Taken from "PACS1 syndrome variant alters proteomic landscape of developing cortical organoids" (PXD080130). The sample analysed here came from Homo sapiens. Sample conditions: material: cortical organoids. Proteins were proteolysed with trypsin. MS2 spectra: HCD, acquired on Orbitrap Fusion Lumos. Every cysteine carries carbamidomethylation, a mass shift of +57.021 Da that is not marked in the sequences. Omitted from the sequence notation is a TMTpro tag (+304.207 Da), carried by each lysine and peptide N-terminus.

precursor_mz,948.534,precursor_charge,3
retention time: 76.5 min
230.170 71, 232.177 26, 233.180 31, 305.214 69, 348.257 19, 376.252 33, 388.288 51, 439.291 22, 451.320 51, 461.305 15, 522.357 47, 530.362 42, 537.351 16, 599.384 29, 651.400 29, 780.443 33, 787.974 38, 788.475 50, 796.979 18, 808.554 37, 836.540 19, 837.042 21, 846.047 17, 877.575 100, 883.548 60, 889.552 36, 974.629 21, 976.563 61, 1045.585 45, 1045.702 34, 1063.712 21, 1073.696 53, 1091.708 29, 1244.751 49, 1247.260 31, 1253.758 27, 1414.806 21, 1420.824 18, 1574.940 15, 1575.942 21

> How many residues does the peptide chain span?
Residue count: 14.

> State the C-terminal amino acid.
Lysine, written K.

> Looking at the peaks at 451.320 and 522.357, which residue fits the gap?
gap=71.037; residue=alanine (A); residue mass=71.037

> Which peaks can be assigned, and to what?
  451.320 y(1)+ +K
  522.357 y(2)+ +A
  651.400 y(3)+ +E
  780.443 y(4)+ +E
  976.563 y(6)+ +PV
  376.252 b(1)+ +A
  808.554 b(2)+ +K
  1045.585 y(7)-H3PO4+
  1574.940 y(9)-H3PO4+
  787.974 y(9)-H3PO4++
  877.575 b(3)-H3PO4+
  439.291 b(3)-H3PO4++
  974.629 b(4)-H3PO4+
  1073.696 b(5)-H3PO4+
  537.351 b(5)-H3PO4++
  348.257 a(1)+
  530.362 int(PK)
  305.214 whole tag
  788.475 y(9)-H3PO4++ M+1
  1575.942 y(9)-H3PO4+ M+1

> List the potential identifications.
AKS(ph)PVPKS(ph)PVEEAK - 99%

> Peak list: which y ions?
y1, y2, y3, y4 and y6.